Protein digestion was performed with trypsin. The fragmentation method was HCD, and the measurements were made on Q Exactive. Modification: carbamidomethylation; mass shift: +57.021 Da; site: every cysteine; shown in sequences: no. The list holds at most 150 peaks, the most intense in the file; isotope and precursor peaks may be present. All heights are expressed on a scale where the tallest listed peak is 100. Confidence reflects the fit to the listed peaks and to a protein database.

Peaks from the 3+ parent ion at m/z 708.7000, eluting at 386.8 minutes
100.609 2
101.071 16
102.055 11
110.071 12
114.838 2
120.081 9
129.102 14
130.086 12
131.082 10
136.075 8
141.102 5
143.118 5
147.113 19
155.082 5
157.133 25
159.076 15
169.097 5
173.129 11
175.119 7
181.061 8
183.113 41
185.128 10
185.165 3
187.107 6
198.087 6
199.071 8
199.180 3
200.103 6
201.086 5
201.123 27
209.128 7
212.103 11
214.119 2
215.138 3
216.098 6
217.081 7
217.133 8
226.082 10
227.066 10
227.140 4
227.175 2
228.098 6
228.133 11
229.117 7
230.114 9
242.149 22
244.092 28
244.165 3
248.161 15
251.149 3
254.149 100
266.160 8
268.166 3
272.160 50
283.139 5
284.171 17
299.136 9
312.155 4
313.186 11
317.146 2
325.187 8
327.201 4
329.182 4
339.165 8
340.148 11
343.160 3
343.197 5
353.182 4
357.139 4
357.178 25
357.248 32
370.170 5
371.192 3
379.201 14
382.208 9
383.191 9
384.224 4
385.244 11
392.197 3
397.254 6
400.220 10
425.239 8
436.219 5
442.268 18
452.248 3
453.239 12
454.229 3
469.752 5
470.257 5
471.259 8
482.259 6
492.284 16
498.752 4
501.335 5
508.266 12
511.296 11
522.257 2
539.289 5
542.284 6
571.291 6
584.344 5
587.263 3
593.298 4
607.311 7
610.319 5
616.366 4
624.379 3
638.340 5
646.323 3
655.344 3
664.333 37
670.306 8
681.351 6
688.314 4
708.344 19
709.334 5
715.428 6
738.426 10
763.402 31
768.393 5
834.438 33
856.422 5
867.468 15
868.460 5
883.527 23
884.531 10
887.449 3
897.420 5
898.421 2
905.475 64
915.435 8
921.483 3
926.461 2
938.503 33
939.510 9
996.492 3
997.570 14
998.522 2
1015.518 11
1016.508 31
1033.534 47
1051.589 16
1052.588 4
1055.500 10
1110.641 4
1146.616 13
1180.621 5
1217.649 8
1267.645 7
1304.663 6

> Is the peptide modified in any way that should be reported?
No, none to report.

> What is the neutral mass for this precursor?
Computed: 2123.078 Da. Method: (m/z − 1.00728) × 3.

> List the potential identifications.
QDLLSAASASEIAENLNLHK [confident]

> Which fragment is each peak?
101.071 is a1, 102.055 is immonium E, 110.071 is immonium H, 129.102 is y1-H2O, 130.086 is y1-NH3, 147.113 is y1, 212.103 is int. SAA-H2O, 216.098 is a2, 226.082 is b2-H2O, 227.066 is b2-NH3, 230.114 is int. SAA, 244.092 is b2, 266.160 is y2-H2O, 284.171 is y2, 317.146 is int. SAAS, 329.182 is a3, 339.165 is b3-H2O, 340.148 is b3-NH3, 343.197 is int. LSAA, 357.178 is b3, 397.254 is y3, 442.268 is a4, 452.248 is b4-H2O, 453.239 is b4-NH3, 469.752 is y8++, 470.257 is b4, 511.296 is y4, 539.289 is b5-H2O, 610.319 is b6-H2O, 624.379 is y5, 681.351 is b7-H2O, 738.426 is y6, 768.393 is b8-H2O, 867.468 is y7, 921.483 is y8-NH3, 926.461 is b10-H2O, 938.503 is y8, 939.510 is y8 isotope, 998.522 is y19++, 1051.589 is y9, 1052.588 is y9 isotope, 1055.500 is b11-H2O, 1180.621 is y10, 1267.645 is y11
Likely co-fragmented peptide: ISAIQAAVGDLMTK (2+), giving 201.123 is b2, 248.161 is y2, 272.160 is b3, 379.201 is y3, 385.244 is b4, 492.284 is y4, 607.311 is y5, 664.333 is y6, 763.402 is y7, 834.438 is y8, 905.475 is y9, 1033.534 is y10, 1146.616 is y11, 1217.649 is y12